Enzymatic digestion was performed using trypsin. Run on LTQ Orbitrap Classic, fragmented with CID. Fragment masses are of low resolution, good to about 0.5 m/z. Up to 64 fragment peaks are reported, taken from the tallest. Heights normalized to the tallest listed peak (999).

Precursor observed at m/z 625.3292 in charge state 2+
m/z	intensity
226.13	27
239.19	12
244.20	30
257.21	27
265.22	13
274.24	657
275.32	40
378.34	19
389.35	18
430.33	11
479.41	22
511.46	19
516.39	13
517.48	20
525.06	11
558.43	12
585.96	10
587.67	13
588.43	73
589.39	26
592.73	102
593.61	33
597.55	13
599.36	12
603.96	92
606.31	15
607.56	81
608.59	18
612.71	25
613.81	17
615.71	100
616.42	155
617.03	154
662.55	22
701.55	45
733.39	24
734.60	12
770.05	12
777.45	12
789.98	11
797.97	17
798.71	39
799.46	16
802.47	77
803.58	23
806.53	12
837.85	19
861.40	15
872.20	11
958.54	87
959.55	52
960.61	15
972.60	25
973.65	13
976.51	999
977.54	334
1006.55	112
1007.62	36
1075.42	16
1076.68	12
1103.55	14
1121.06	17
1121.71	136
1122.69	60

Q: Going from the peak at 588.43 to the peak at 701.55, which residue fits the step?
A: The residue matching the gap of 113.12 is leucine or isoleucine (L/I), residue mass 113.08.

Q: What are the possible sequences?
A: KDGFTLAQDVR
Est. probability: 99%

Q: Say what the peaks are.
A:
274.24 y(2) +VR
517.48 y(4) +QD
588.43 y(5) +A
701.55 y(6) +L
802.47 y(7) +T
1006.55 y(9) +GF
1121.71 y(10) +D
244.20 b(2) +KD
662.55 b(6)
733.39 b(7) +A
976.51 b(9) +QD
257.21 y(2)-NH3
226.13 b(2)-H2O
958.54 b(9)-H2O
616.42 precursor-H2O++
589.39 y(5) 13C
803.58 y(7) 13C
977.54 b(9) 13C
1007.62 y(9) 13C
1122.69 y(10) 13C